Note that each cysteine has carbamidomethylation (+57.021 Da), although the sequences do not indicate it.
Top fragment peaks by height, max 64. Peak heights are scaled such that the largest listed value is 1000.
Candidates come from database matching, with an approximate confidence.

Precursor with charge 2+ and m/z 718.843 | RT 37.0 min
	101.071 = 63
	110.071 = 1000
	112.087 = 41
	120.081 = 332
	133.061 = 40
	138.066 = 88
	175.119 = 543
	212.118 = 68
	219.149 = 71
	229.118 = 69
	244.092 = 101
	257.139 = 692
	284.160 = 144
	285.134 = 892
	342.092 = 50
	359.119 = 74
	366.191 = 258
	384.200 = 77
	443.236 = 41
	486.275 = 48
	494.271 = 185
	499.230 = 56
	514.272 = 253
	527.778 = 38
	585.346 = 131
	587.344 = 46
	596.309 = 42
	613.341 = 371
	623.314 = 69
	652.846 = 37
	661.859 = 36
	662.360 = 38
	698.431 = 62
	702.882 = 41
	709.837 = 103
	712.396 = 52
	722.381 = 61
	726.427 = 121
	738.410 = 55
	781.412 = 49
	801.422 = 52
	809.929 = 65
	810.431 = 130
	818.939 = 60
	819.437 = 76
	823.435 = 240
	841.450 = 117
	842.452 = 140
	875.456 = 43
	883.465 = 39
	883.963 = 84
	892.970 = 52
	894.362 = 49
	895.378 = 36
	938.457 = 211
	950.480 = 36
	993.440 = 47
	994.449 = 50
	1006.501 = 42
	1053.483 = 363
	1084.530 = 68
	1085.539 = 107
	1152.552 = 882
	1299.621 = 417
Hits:
1. HFVDDTVEGYVR - very high
Modified residues: none
Chemical formula: C64H93N17O21
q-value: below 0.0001
Precursor neutral mass: 1435.671 Da
Stretches of unproven order: G9-V11
Identified fragments: {"immonium H": 110.071, "b2": 285.134, "y10": 1152.552, "a2": 257.139, "y1": 175.119, "y11": 1299.621, "y9": 1053.483, "immonium F": 120.081, "b3-H2O": 366.191, "y7": 823.435, "y8": 938.457, "y4": 494.271, "parent-H2O++": 709.837, "b3": 384.200, "y5": 623.314, "int. VE": 229.118, "y6": 722.381, "b4": 499.230, "immonium R-NH3": 112.087}

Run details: Taxonomy: Frankia alni ACN14a. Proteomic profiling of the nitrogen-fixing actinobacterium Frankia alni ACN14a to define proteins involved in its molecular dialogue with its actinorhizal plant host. Sample details: strain: ACN14a. The protease used was trypsin. Acquisition instrument: Q Exactive.